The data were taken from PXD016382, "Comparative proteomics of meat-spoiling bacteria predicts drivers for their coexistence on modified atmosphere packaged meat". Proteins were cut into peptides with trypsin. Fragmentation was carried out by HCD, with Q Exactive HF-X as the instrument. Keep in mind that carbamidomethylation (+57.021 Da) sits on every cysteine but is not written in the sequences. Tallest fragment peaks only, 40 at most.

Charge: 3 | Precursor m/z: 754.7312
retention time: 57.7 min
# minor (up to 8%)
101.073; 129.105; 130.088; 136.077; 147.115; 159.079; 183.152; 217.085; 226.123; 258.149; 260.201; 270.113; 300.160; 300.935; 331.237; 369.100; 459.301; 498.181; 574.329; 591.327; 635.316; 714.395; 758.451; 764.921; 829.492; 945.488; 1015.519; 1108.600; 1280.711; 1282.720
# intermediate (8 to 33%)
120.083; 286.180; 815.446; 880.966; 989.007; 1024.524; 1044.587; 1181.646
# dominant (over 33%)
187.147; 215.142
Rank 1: TLASEMTTFVHSQAALDQAIK
Assignment confidence: 0.99
Also possible: n/a
Mods: none | Formula: C98H160N26O33S | Calculated mass: 2261.1362 Da | Precursor error: +15.7 ppm | Matched intensity: 89% | Backbone bonds with an ion: 17 of 20 | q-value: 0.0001 | Protein match: Tyrosine--tRNA ligase (tyrS, A0A1D2LXI2) | Protein positions: 297-317 | Order not fixed by the main ion series: T1-L2, S12-Q13, A15-L16
Assigned peaks:
101.073: Q immonium
120.083: F immonium
129.105: y(1)-H2O
130.088: y(1)-NH3
147.115: y(1)
159.079: int AS
187.147: a(2)
215.142: b(2)
217.085: int SE
260.201: y(2)
286.180: b(3)
300.160: int ALD
331.237: y(3)
459.301: y(4)
574.329: y(5)
591.327: y(11)++
714.395: y(13)++
758.451: y(7)
764.921: y(14)++
815.446: y(15)++
829.492: y(8)
880.966: y(16)++
945.488: y(17)++
989.007: y(18)++
1015.519: y(19)-H2O++
1024.524: y(19)++
1044.587: y(10)
1181.646: y(11)
1280.711: y(12)